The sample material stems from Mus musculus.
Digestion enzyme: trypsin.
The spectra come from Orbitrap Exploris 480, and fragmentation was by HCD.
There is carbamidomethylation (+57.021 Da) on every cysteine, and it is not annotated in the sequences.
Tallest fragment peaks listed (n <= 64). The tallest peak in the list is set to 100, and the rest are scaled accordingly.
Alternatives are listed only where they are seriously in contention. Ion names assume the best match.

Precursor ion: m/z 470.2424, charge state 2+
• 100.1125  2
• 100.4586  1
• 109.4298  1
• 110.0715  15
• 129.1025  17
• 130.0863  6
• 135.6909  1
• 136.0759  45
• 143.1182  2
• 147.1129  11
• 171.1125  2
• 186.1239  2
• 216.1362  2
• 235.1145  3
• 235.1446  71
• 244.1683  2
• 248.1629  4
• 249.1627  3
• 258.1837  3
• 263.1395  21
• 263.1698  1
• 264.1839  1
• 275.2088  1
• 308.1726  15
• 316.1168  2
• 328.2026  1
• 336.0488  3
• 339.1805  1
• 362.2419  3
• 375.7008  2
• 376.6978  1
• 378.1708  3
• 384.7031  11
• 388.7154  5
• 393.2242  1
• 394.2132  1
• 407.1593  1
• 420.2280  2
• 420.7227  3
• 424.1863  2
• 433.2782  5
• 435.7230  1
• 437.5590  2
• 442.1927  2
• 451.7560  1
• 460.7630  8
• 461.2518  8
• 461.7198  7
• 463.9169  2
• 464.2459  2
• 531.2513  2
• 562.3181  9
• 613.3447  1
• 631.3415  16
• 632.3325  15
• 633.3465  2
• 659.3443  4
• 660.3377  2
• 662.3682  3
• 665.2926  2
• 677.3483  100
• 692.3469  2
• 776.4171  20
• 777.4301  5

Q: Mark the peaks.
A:
y6: 677.3483
a2: 235.1446
imm. Y: 136.0759
b2: 263.1395
y7: 776.4171
y1-H2O: 129.1025
y1: 147.1129
y5: 562.3181
y1-NH3: 130.0863
y4: 433.2782
y7^2+: 388.7154
y6-H2O: 659.3443
b3: 378.1708
y2-NH3: 258.1837
y3: 362.2419
SK internal: 216.1362
DEA internal: 316.1168
y2: 275.2088
y6^2+: 339.1805

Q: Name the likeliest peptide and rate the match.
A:
1. YVDEASKK	0.99

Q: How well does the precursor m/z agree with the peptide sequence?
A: That is an error of -0.7 ppm, since the calculated m/z is 470.2427.

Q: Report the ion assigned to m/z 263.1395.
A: m/z 263.1395 is identified as b2, representing the first 2 residues (YV), charge 1+.

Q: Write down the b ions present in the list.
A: b2 and b3.

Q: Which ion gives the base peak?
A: The m/z 677.3483 peak is y6, meaning the last 6 residues (DEASKK), charge 1+.